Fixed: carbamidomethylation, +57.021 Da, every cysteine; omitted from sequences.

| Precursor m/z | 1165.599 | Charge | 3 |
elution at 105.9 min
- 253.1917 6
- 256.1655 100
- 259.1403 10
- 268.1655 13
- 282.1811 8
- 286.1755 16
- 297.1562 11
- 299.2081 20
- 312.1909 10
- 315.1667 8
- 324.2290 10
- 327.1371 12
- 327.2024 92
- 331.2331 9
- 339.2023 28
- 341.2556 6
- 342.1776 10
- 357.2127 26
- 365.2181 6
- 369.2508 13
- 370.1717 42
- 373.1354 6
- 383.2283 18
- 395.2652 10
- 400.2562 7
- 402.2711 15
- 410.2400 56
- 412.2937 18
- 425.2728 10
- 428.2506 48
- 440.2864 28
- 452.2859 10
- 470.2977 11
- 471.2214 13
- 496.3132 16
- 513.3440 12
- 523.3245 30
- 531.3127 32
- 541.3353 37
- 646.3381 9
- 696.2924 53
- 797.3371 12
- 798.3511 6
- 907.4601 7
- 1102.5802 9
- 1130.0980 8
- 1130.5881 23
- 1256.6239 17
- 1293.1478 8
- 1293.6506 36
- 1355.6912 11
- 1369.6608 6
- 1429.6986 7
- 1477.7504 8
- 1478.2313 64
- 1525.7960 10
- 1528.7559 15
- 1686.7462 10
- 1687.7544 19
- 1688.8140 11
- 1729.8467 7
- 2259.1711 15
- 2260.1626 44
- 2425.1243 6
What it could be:
1. ALAALTPSGQPNDPFAELSQLRDANSALDEAIAK	probable, 90%
Modifications: none | Calculated monoisotopic mass: 3493.7689 Da | Matched intensity: 51% | Backbone bonds with an ion: 11 of 33 | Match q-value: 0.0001
Peak assignments:
| m/z | ion |
|---|---|
| 256.17 | b3 |
| 327.20 | b4 |
| 2260.16 | b22-H2O |
| 370.17 | int(PSGQ) |
| 541.34 | b6 |
| 531.31 | y5 |
| 523.32 | b6-H2O |
| 440.29 | b5 |
| 357.21 | int(AALT) |
| 1130.59 | b22-H2O²⁺ |
| 299.21 | a4 |
| 412.29 | a5 |
| 383.23 | int(ALTP) |
| 286.18 | int(ALT) |
| 402.27 | y4 |
| 2259.17 | y21 |
| 369.25 | int(LAAL) |
| 268.17 | int(ALT-H2O) |
| 1355.69 | y13-H2O |
| 312.19 | int(LTP) |
| 646.34 | y6 |
| 1102.58 | y11 |
| 331.23 | y3 |
| 1293.15 | y24²⁺ |

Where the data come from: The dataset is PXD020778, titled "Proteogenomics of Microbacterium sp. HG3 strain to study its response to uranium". organism=Microbacterium sp. Recorded for this sample: strain: HG3. Digestion enzyme: trypsin. Data were collected on Q Exactive HF.